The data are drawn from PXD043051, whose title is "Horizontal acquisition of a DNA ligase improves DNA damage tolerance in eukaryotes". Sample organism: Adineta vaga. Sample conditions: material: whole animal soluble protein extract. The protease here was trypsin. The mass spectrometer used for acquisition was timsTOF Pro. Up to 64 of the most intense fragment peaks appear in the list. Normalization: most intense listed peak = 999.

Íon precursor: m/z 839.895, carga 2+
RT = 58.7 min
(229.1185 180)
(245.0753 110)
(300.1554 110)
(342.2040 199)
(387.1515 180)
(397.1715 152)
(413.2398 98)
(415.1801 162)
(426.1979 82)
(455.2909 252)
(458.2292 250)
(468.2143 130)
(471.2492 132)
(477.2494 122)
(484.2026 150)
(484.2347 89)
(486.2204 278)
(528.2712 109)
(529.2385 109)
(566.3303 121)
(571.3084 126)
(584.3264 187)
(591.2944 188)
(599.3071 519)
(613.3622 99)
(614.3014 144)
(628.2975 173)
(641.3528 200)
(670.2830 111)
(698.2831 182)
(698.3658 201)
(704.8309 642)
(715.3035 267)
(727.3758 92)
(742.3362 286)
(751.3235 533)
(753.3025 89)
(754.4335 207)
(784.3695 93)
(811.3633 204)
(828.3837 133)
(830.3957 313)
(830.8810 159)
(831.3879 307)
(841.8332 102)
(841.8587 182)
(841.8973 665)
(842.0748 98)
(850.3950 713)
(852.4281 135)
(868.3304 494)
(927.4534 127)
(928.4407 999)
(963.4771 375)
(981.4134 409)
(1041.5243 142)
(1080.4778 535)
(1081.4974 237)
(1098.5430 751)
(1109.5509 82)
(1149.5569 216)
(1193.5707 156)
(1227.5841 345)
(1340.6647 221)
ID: EDVAAIVIDNGSGMC(cam)K
How sure: 90%
Mods: carbamidomethylation on C15
Backbone bonds with an ion: 7 of 15
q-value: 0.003
Measured neutral mass: 1677.775 Da
Termini: one end was not made by the enzyme
Order not fixed by the main ion series: E1-D2, V3-A4, N10-K16
Labelled peaks:
mz,ion
245.0753,b2
397.1715,b4-H2O
415.1801,b4
468.2143,b5-H2O
486.2204,b5
571.3084,a6
599.3071,b6
698.3658,b7
753.3025,y7
830.8810,parent-H2O++
831.3879,parent-NH3++
868.3304,y8
981.4134,y9
1080.4778,y10
1193.5707,y11